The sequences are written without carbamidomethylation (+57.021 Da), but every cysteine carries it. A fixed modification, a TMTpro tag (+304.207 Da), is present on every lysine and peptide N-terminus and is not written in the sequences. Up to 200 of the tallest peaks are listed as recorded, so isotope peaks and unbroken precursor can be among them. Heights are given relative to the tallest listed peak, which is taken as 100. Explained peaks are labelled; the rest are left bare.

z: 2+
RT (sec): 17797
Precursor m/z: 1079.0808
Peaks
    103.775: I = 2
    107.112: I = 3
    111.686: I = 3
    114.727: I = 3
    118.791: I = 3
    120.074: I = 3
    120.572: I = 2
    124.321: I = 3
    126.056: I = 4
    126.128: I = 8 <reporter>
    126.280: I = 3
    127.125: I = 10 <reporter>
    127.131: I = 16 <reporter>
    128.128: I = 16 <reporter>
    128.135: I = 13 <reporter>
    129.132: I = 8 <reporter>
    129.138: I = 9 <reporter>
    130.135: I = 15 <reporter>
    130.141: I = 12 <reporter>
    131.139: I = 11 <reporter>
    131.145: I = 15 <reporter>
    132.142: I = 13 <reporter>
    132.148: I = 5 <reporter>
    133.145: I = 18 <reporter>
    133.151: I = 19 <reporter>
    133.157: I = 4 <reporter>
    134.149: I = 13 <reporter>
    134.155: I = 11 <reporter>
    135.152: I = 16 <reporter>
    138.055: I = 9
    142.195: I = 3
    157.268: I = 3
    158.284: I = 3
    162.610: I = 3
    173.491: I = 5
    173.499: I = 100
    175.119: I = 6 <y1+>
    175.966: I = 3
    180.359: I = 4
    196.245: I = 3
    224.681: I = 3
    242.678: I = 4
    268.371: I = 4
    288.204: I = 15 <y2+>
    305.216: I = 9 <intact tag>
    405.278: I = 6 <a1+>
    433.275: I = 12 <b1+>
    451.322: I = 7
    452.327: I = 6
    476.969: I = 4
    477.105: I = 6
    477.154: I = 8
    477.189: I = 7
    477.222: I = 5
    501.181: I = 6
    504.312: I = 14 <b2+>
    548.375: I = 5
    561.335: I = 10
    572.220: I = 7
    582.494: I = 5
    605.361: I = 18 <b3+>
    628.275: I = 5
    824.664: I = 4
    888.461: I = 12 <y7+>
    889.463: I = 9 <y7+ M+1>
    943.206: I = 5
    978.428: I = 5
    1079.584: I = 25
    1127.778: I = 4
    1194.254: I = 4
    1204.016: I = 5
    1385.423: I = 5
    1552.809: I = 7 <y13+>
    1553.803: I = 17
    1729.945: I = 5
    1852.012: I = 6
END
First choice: QATPPIELDAVWEDIR (probable)
PTMs: only the fixed ones | Intensity explained: 50% | Bond coverage: 6 of 15 | Organism: Mus musculus | Neutral mass: 2156.147 Da

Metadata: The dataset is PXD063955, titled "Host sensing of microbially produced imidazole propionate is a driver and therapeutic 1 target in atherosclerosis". The biological material was derived from Mus musculus. The peptides come from proteins digested with trypsin. These are HCD spectra acquired on Orbitrap Fusion.